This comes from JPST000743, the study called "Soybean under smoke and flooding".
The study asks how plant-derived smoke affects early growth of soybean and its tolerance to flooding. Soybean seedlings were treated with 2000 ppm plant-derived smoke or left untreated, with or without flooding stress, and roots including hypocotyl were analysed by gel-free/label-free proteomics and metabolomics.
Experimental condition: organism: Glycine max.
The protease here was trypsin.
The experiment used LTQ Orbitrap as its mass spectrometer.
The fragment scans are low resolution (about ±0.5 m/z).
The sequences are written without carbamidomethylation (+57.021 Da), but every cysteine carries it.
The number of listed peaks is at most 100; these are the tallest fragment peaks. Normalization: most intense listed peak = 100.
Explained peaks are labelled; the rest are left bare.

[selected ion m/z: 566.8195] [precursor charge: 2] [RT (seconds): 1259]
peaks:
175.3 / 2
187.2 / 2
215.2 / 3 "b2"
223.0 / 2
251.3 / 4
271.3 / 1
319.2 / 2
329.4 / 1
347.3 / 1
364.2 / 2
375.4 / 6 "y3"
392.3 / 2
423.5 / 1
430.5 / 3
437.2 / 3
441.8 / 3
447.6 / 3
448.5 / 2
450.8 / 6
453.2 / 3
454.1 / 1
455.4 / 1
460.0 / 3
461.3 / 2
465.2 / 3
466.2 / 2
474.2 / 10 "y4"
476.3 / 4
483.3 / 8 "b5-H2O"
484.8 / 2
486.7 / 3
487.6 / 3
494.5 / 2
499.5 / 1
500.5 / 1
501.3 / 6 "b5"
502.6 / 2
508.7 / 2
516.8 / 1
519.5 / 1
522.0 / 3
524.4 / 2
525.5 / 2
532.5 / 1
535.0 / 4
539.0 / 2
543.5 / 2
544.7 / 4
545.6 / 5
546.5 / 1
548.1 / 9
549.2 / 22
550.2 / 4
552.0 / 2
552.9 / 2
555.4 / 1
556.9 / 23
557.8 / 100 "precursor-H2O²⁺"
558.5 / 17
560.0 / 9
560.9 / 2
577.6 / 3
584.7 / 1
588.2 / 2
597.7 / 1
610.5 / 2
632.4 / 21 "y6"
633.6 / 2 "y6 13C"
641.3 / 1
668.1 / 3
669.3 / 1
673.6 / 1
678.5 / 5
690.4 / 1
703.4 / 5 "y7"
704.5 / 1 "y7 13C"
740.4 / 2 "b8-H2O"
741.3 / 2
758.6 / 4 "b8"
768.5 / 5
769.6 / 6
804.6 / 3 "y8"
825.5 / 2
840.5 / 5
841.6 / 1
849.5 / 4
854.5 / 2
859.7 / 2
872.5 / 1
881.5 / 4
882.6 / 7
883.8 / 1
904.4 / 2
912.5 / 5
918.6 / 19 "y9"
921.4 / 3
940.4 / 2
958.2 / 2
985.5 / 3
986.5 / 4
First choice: TLNTASAVTVR
Match probability: 0.99
Elemental formula: C47H85N15O17
Precursor mass error: -0.3 ppm
Matched intensity: 40%
Neutral mass: 1131.624 Da
Residues the ladder does not order: T1-L2, S6-A7, T9-R11